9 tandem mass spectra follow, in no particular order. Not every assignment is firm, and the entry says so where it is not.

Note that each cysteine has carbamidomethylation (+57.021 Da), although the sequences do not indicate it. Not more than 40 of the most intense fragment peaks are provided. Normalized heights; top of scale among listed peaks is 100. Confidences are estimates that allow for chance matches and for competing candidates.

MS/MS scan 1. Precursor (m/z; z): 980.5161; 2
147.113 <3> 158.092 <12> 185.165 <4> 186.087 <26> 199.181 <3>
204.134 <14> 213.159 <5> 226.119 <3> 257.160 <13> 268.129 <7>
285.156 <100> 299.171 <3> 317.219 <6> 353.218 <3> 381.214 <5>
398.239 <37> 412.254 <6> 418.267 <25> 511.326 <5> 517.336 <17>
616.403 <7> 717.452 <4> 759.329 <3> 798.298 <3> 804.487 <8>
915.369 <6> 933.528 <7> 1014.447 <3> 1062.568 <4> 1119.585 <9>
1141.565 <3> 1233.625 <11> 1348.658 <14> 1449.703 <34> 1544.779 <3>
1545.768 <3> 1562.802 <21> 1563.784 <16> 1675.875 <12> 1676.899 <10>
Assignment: NAVIITDNGEESTVVTLGK
ID confidence: 0.99
Mass error: +0.8 ppm
Annotated peaks: 147.113 (y1), 204.134 (y2), 317.219 (y3), 418.267 (y4), 517.336 (y5), 616.403 (y6), 717.452 (y7), 804.487 (y8), 933.528 (y9), 1062.568 (y10), 1119.585 (y11), 1233.625 (y12), 1348.658 (y13), 1449.703 (y14), 1562.802 (y15), 1675.875 (y16), 186.087 (b2), 285.156 (b3), 398.239 (b4), 511.326 (b5), 1544.779 (y15-18), 1545.768 (y15-17), 268.129 (b3-17), 381.214 (b4-17), 158.092 (a2), 257.160 (a3), 185.165 (int(VI-28)), 213.159 (int(VI))

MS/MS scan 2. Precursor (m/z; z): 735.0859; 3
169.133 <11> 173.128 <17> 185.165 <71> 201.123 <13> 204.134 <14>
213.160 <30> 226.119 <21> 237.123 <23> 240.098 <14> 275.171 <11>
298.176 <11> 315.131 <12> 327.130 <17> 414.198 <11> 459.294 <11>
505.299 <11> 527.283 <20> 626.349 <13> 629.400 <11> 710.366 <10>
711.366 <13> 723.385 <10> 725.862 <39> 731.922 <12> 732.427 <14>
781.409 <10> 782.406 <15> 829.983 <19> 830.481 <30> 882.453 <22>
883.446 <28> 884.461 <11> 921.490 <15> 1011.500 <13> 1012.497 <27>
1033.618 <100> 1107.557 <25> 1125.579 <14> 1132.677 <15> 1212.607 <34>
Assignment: IVTGSSPVTTQVPHAVGIALAGK
ID confidence: 0.90
Mass error: -0.6 ppm
Annotated peaks: 204.134 (y2), 275.171 (y3), 459.294 (y5), 629.400 (y7), 1033.618 (y11), 1132.677 (y12), 731.922 (y15^2), 829.983 (y17^2), 213.160 (b2), 527.283 (b6-18), 185.165 (a2), 298.176 (int(PVT)), 626.349 (int(PVTTQV)), 732.427 (y15^2 iso1), 830.481 (y17^2 iso1)

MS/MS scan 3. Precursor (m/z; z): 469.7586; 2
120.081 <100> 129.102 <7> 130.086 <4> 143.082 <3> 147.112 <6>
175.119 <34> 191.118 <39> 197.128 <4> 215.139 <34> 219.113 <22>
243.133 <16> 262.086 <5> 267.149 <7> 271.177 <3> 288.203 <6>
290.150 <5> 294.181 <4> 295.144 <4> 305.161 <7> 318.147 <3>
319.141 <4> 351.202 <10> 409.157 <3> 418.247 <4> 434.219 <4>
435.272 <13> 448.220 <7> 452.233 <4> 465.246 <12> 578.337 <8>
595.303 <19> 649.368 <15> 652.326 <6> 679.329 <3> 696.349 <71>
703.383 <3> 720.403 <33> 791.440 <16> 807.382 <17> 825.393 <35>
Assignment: FAAAINGFK
ID confidence: 0.99
Mass error: +0.5 ppm
Annotated peaks: 147.112 (y1), 294.181 (y2), 351.202 (y3), 465.246 (y4), 649.368 (y6), 720.403 (y7), 791.440 (y8), 219.113 (b2), 290.150 (b3), 129.102 (y1-18), 130.086 (y1-17), 448.220 (y4-17), 703.383 (y7-17), 191.118 (a2), 143.082 (int(AA)), 319.141 (int(NGF)), 120.081 (Imm-F)

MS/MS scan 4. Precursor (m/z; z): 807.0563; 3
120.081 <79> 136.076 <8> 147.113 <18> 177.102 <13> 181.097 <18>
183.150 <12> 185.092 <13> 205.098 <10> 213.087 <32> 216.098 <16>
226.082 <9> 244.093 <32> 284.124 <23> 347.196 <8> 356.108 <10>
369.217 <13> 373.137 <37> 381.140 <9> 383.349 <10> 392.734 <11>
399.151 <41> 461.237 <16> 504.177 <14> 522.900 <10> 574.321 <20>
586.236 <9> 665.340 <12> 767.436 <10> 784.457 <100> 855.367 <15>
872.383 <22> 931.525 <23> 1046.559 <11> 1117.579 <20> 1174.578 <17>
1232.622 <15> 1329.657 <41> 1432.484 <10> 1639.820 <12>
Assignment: NEEMPTIGFAPDADFPIINAEK
ID confidence: 0.99
Mass error: +2.4 ppm
Annotated peaks: 147.113 (y1), 347.196 (y3), 461.237 (y4), 574.321 (y5), 784.457 (y7), 392.734 (y7^2), 931.525 (y8), 1046.559 (y9), 1117.579 (y10), 1232.622 (y11), 1329.657 (y12), 665.340 (y12^2), 244.093 (b2), 373.137 (b3), 504.177 (b4), 872.383 (b8), 767.436 (y7-17), 226.082 (b2-18), 356.108 (b3-17), 855.367 (b8-17), 216.098 (a2), 177.102 (int(GF-28)), 185.092 (int(PD-28)), 205.098 (int(GF)), 213.087 (int(PD)), 284.124 (int(APD)), 369.217 (int(PTIG)), 399.151 (int(PDAD)), 120.081 (Imm-F)

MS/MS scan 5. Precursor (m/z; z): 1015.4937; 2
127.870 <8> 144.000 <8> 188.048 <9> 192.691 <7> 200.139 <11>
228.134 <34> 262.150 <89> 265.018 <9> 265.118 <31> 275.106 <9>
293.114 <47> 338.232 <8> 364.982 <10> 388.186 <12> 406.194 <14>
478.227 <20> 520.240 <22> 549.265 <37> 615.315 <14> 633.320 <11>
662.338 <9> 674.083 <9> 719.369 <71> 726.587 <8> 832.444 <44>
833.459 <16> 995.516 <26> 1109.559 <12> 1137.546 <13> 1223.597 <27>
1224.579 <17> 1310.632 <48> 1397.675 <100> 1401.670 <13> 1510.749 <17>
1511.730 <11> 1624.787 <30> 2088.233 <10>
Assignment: EYINLSSNNYLGLATDSR
ID confidence: 0.99
Mass error: -1.2 ppm
Annotated peaks: 262.150 (y2), 478.227 (y4), 549.265 (y5), 662.338 (y6), 719.369 (y7), 832.444 (y8), 995.516 (y9), 1109.559 (y10), 1223.597 (y11), 1310.632 (y12), 1397.675 (y13), 1510.749 (y14), 1624.787 (y15), 293.114 (b2), 406.194 (b3), 520.240 (b4), 633.320 (b5), 275.106 (b2-18), 388.186 (b3-18), 615.315 (b5-18), 265.118 (a2), 200.139 (int(IN-28)), 228.134 (int(IN))

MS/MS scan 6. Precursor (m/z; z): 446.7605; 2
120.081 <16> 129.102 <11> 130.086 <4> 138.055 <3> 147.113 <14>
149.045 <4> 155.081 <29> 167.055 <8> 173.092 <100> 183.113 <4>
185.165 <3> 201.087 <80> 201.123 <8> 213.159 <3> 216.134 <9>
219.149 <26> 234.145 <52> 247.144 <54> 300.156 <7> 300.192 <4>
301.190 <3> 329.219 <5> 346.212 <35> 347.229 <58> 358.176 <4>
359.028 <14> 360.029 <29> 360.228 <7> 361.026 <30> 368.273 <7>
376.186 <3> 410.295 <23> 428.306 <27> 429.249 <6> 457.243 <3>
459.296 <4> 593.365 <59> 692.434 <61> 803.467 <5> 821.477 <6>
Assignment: AEVFVLSK
ID confidence: 0.99
Mass error: -0.1 ppm
Annotated peaks: 147.113 (y1), 234.145 (y2), 347.229 (y3), 593.365 (y5), 692.434 (y6), 821.477 (y7), 201.087 (b2), 300.156 (b3), 129.102 (y1-18), 130.086 (y1-17), 216.134 (y2-18), 329.219 (y3-18), 803.467 (y7-18), 173.092 (a2), 183.113 (int(LS-18)), 185.165 (int(VL-28)), 201.123 (int(LS)), 213.159 (int(VL)), 219.149 (int(VF-28)), 247.144 (int(VF)), 300.192 (int(VLS)), 346.212 (int(VFV)), 358.176 (int(EVF-18)), 360.228 (int(FVL)), 376.186 (int(EVF)), 459.296 (int(VFVL)), 120.081 (Imm-F)

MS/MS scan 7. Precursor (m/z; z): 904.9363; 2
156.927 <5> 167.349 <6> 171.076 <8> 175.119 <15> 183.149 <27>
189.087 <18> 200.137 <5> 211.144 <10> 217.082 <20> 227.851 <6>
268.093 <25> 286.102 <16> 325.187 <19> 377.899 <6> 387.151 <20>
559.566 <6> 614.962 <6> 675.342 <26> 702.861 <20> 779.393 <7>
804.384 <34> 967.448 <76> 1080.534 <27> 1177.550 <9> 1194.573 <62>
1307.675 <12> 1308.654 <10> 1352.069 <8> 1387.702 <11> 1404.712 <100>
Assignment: DTSTPINLYETNAVDR
ID confidence: 0.99
Mass error: -0.4 ppm
Annotated peaks: 175.119 (y1), 675.342 (y6), 804.384 (y7), 967.448 (y8), 1080.534 (y9), 1194.573 (y10), 1404.712 (y12), 702.861 (y12^2), 217.082 (b2), 1177.550 (y10-17), 286.102 (b3-18), 387.151 (b4-18), 189.087 (a2), 183.149 (int(PI-28)), 211.144 (int(PI)), 325.187 (int(PIN))

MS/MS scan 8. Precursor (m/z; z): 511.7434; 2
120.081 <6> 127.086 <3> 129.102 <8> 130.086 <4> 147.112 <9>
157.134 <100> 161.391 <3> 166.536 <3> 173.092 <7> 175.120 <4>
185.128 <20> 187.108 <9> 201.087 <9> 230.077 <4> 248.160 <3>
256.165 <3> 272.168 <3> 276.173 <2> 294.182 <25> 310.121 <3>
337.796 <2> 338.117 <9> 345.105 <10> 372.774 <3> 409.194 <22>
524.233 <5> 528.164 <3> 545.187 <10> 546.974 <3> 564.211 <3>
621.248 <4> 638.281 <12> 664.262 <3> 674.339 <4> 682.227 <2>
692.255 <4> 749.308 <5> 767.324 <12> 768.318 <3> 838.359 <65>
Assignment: AIAENDDFK
ID confidence: 0.99
Mass error: +0.6 ppm
Annotated peaks: 147.112 (y1), 294.182 (y2), 524.233 (y4), 638.281 (y5), 767.324 (y6), 838.359 (y7), 185.128 (b2), 256.165 (b3), 129.102 (y1-18), 130.086 (y1-17), 276.173 (y2-18), 621.248 (y5-17), 749.308 (y6-18), 157.134 (a2), 173.092 (int(AE-28)), 201.087 (int(AE)), 230.077 (int(ND)), 345.105 (int(NDD)), 120.081 (Imm-F)

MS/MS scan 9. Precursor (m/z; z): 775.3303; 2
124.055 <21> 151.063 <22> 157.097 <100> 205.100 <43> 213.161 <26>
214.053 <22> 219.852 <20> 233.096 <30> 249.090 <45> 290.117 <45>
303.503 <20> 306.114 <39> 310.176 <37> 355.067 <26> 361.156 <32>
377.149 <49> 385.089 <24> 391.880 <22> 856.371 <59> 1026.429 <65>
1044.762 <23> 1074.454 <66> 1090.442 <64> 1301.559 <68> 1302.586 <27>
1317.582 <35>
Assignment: TM[Oxidation]GAVSMSSNEEYK
ID confidence: 0.60
Other contenders: TMGAVSM[Oxidation]SSNEEYK [0.30]
Too few site-determining ions to place the modification firmly.
Annotated peaks, taking the likeliest candidate: 310.176 (y2), 856.371 (y7), 1074.454 (y9), 1301.559 (y12), 249.090 (b2), 306.114 (b3), 377.149 (b4)

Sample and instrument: The proteins were cleaved with trypsin. MS instrument: Q Exactive HF | fragmentation: HCD.